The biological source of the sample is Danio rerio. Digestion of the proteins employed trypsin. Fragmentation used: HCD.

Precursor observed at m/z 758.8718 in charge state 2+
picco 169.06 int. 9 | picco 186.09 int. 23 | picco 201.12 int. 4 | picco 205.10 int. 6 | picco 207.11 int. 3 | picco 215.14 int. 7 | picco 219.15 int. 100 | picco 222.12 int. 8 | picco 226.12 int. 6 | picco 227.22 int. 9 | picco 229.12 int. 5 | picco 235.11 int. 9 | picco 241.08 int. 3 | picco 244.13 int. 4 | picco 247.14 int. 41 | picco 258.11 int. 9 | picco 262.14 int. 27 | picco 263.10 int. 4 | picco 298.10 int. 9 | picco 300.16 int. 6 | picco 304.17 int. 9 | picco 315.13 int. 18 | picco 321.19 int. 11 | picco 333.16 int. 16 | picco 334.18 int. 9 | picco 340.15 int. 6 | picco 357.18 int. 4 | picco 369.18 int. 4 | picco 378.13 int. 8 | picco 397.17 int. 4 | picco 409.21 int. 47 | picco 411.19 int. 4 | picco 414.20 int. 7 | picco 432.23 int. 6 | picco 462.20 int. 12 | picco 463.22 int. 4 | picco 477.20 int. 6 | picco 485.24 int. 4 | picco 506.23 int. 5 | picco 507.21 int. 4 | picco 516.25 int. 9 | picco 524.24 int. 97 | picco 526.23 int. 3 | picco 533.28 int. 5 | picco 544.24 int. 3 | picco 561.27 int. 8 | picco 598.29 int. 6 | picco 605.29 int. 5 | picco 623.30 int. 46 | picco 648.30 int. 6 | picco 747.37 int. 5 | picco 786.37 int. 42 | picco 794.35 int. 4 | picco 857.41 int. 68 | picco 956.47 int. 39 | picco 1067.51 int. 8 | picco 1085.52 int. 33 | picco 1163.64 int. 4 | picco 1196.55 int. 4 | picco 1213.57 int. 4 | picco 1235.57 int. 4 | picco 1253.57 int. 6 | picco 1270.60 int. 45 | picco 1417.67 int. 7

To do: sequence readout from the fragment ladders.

The 2+ precursor ion, m/z 758.8718, has neutral mass 1515.729 Da.

y ladder (C-terminus first), start = water + proton (19.018):
y2 262.14: +243.12 = possibly D + K, or R + S
y3 409.21: +147.07 = F
y4 524.24: +115.03 = a gap consistent with D
y5 623.30: +99.06 = V
y6 786.37: +163.07 = Y
y7 857.41: +71.04 = A
y8 956.47: +99.06 = V
y9 1085.52: +129.05 = E
y10 1213.57: +128.05 = Q
y11 1270.60: +57.03 = G
y12 1417.67: +147.07 = F
Subtracting the last y ion from MH+: 99.07 = V

Beginning at a proton (1.007), read the b ions from the N-terminus:
b2 247.14: +246.13 = possibly F + V
b3 304.17: +57.03 = G
b4 432.23: +128.06 = Q
b5 561.27: +129.04 = E

That gives VFGQEVAYV<115.03>F<243.12>; these steps do not settle the rest.

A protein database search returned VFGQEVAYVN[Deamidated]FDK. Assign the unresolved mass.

The gap of 115.03 is N[Deamidated], calculated 115.027.
The gap of 243.12 is DK, calculated 243.122.
The peptide's calculated mass is 1515.725 Da.

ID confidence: secure
Interpreted peaks: 219.15 a2; 524.24 y4; 857.41 y7; 409.21 y3; 623.30 y5; 1270.60 y11; 786.37 y6; 247.14 b2; 956.47 y8; 1085.52 y9; 262.14 y2; 186.09 GQ internal; 315.13 GQE internal; 333.16 FGQ internal; 462.20 FGQE internal; 235.11 AY internal; 258.11 QE internal; 334.18 VAY internal; 304.17 b3; 561.27 b5; 378.13 N[Deamidated]FD internal; 1067.51 y9-H2O; 414.20 GQEV internal; 1417.67 y12; 477.20 VN[Deamidated]FD internal; 205.10 FG internal; 300.16 EVA internal; 432.23 b4; 1253.57 y11-NH3; 598.29 y10-H2O 2+; 506.23 y4-H2O; 533.28 a5; 605.29 y5-H2O; 229.12 EV internal; 1196.55 y10-NH3; 263.10 N[Deamidated]F internal; 463.22 EVAY internal; 357.18 QEV internal; 201.12 EV-CO internal; 507.21 y4-NH3; 244.13 y2-H2O; 1213.57 y10; 544.24 b5-NH3; 207.11 AY-CO internal